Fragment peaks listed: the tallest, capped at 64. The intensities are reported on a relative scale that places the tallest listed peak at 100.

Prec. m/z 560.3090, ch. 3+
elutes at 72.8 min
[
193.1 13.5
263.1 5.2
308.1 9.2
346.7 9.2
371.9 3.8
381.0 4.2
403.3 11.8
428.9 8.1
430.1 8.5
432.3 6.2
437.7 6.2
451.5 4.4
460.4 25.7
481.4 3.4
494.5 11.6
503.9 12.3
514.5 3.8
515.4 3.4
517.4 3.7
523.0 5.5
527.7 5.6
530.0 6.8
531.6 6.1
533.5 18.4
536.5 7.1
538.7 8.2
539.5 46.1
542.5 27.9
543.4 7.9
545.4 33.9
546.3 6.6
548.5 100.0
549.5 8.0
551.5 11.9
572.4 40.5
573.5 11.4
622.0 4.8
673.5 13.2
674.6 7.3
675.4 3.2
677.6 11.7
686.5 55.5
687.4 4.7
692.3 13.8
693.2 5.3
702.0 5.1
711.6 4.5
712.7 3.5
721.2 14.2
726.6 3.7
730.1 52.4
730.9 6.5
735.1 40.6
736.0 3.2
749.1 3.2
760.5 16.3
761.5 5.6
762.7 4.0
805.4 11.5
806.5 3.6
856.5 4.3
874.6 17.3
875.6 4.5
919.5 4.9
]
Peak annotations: 686.5: y13 2+, 730.1: y14 2+, 572.4: y6, 545.4: b9-H2O 2+, 460.4: b7 2+, 874.6: y9, 760.5: y8, 692.3: b5, 193.1: a1, 673.5: y7, 503.9: b8 2+, 403.3: b6 2+, 677.6: y13-H2O 2+, 494.5: y10 2+, 805.4: b6, 573.5: y6 iso1, 308.1: b2, 346.7: b5 2+, 428.9: y9-H2O 2+, 674.6: y7 iso1, 437.7: y9 2+, 761.5: y8 iso1, 693.2: b5 iso1, 919.5: b7, 622.0: y12 2+, 875.6: y9 iso1, 856.5: y9-H2O, 381.0: y8 2+, 806.5: b6 iso1
Leading candidate: (+57.02)-YSERVLNSTGALALK
Conf.: 80%
Alternatives: none of these, 20%
Neutral mass: 1677.905 Da

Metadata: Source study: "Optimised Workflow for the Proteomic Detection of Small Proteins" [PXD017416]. The sample comes from Bacillus subtilis subsp. subtilis str. 168. It compares small protein enrichment on small-pore solid phase material, alternative proteases to trypsin (Lys-C, Arg-C, chymotrypsin) and a proteogenomic search database, and applies the protocol to cells grown under 14 conditions. Proteolysis: trypsin. The peptide ions were fragmented by CID. MS2 resolution: low (0.5 m/z tolerance).